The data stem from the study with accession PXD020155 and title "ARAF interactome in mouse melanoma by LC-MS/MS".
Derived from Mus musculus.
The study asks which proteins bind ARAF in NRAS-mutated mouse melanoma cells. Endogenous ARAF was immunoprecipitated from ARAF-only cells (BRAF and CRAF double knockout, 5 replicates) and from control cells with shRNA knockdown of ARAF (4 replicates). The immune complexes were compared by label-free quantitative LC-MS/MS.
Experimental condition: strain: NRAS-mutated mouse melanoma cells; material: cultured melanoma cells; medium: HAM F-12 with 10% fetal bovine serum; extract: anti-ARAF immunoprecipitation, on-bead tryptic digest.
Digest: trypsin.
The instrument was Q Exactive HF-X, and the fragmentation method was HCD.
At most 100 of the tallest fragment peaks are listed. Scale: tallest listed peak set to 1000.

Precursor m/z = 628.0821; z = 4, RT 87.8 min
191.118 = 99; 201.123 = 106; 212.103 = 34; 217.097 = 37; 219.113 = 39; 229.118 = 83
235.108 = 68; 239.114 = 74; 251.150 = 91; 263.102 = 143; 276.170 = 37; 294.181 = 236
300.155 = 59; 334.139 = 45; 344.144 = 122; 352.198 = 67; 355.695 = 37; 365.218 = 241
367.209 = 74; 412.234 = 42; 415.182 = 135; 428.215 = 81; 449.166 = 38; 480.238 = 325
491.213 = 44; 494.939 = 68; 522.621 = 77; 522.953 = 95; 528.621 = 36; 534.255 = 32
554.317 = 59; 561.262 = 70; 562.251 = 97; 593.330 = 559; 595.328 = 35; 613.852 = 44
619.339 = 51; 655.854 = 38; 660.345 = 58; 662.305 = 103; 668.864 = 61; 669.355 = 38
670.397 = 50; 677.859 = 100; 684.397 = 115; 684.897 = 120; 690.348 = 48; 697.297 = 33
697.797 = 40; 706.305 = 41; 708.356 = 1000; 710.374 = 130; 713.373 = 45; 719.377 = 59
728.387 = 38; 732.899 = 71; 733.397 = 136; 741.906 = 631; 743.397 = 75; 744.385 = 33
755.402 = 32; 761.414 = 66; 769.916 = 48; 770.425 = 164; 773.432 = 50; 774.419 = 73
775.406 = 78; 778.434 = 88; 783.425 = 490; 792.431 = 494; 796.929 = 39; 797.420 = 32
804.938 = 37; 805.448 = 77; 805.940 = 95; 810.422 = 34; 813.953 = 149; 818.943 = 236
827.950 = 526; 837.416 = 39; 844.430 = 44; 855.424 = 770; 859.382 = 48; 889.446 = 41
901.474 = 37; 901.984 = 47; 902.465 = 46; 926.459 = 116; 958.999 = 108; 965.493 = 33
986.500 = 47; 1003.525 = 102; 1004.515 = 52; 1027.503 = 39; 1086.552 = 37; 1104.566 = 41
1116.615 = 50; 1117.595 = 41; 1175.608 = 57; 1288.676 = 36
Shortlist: {"KTHLTELQRFLDTAFDLDAFK": "99%"}
Modified residues: none
Elemental formula: C115H177N29O34
Monoisotopic mass: 2508.3013 Da
Bond coverage: 12 of 20
Protein: 2-oxoglutarate dehydrogenase complex component E1 (Ogdh, Q60597)
Residues: 1000-1020
Order taken from the database: K1-H3, L4-E6, Q8-R9, F10-L11, L17-D18, F20-K21
Labelled peaks: 708.356 is y6+ | 855.424 is y7+ | 741.906 is b12++ | 593.330 is y5+ | 827.950 is b14++ | 792.431 is b13++ | 783.425 is b13-H2O++ | 365.218 is y3+ | 818.943 is b14-H2O++ | 294.181 is y2+ | 263.102 is int FD | 733.397 is b12-NH3++ | 415.182 is int DLDA | 710.374 is b6+ | 344.144 is int DLD | 684.897 is b11++ M+1 | 926.459 is y8+ | 684.397 is b11++ | 958.999 is b16++ | 201.123 is int LD-CO | 191.118 is int AF-CO | 251.150 is int HL | 229.118 is int LD | 428.215 is y7++ | 805.448 is b7-H2O+ | 239.114 is int TH | 367.209 is b3+ | 732.899 is b12-H2O++ | 235.108 is int FD-CO | 494.939 is b12+++ | 352.198 is int THL | 554.317 is b9++ | 300.155 is int LDA | 619.339 is b10-NH3++ | 690.348 is y6-H2O+ | 901.984 is b15++ M+1 | 334.139 is int AFD | 491.213 is int FDLD | 412.234 is b7++ | 837.416 is y7-H2O+ | 1027.503 is y9+ | 219.113 is int AF | 355.695 is b6++ | 901.474 is b15++ | 276.170 is y2-H2O+ | 528.621 is b13+++